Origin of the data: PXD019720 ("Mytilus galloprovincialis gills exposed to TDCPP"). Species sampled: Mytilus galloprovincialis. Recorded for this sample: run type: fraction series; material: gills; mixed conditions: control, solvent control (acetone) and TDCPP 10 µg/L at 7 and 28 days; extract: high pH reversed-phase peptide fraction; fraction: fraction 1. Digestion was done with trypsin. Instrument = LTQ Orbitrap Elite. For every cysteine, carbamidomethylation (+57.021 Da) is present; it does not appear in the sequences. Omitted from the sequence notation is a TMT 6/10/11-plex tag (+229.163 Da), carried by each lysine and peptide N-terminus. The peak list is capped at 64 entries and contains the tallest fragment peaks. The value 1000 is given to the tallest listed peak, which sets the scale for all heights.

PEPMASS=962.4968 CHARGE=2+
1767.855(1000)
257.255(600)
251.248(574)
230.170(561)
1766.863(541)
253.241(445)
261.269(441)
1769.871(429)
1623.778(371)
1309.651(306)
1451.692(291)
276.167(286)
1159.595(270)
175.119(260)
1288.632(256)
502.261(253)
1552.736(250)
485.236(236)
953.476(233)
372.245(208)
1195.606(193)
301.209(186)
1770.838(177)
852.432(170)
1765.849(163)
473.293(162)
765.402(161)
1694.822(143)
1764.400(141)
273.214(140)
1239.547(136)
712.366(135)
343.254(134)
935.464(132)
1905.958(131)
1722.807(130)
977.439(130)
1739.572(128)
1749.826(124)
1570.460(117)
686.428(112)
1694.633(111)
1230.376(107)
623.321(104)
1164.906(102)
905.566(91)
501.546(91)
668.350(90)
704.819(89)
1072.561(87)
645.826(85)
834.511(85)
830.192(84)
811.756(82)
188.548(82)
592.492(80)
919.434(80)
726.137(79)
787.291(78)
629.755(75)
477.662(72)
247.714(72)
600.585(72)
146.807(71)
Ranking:
#1 AATYESTIENLPETR 99%
Modified residues: only the fixed ones; Molecular formula: C80[13C]4H135N20[15N]O30; Calculated monoisotopic mass: 1922.9788 Da; Intensity explained: 40%; Bond coverage: 12 of 14; Source protein: Mitochondrial-processing peptidase subunit beta (MGAL_10B028366, A0A8B6G0R5); Protein positions: 35-49; Protein's organism: Mytilus galloprovincialis; Residues the ladder does not order: I8-E9, P12-E13
Matched peaks: y(1) 175.119, tag ion 230.170, a(1) 273.214, y(2) 276.167, b(1) 301.209, b(2) 372.245, b(3) 473.293, y(4)-17 485.236, y(4) 502.261, y(6)-17 712.366, b(5) 765.402, b(6) 852.432, b(7)-18 935.464, b(7) 953.476, y(9) 1072.561, y(10) 1159.595, b(9) 1195.606, y(11) 1288.632, b(10) 1309.651, y(12) 1451.692, y(13) 1552.736, y(14) 1623.778